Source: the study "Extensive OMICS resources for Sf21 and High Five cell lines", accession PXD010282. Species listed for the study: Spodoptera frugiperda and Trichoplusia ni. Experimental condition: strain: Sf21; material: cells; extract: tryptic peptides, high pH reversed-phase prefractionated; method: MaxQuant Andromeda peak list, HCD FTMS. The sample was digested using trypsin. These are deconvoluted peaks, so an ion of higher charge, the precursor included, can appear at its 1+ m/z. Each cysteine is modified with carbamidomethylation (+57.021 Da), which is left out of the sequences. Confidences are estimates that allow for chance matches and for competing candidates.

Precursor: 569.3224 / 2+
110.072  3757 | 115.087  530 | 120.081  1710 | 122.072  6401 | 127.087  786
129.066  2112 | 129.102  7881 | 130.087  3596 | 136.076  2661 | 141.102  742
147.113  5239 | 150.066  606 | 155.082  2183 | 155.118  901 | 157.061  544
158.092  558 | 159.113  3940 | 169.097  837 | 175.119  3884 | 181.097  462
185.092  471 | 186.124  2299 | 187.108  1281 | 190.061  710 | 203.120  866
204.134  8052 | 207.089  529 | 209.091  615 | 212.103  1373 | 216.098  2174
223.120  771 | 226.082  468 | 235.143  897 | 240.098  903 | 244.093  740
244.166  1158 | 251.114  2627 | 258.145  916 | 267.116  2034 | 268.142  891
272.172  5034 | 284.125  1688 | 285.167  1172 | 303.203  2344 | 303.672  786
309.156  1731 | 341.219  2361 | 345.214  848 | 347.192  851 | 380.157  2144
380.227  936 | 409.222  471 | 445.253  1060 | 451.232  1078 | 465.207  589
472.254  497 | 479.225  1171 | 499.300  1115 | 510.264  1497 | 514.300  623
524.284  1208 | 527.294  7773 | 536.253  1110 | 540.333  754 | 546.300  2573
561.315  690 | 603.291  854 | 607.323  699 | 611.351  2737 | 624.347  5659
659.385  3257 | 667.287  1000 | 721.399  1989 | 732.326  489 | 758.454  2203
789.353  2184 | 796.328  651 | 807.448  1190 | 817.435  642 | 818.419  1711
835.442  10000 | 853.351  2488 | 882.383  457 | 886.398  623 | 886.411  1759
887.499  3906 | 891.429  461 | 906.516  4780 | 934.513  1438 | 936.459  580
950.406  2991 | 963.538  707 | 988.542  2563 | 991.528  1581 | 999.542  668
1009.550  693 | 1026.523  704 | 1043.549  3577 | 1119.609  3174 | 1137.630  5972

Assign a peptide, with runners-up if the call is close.
QRIEPPNVGK
How sure: 0.99
Other candidates: none

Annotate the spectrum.
y1 (147.113), y2 (204.134), y3 (303.203), y5 (514.300), y6 (611.351), b2 (285.167), b4 (527.294), b5 (624.347), b6 (721.399), b7 (835.442), b8 (934.513), b9 (991.528), y1-H2O (129.102), y1-NH3 (130.087), y2-H2O (186.124), y2-NH3 (187.108), b2-NH3 (268.142), b4-NH3 (510.264), b5-NH3 (607.323), b5-H2O²⁺ (303.672), b7-H2O (817.435), b7-NH3 (818.419), b7-H2O²⁺ (409.222), a4 (499.300), a7 (807.448), a8 (906.516), a9 (963.538), internal-PPN (309.156)

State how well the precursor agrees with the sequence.
Calculation gives m/z 569.3224, hence an error of 0.0 ppm.

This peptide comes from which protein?
2-oxoglutarate dehydrogenase, mitochondrial (LOC118281649, A0A9R0F0T0, Spodoptera frugiperda), residues 250 to 259; the same sequence is also encoded elsewhere (other genes: 1).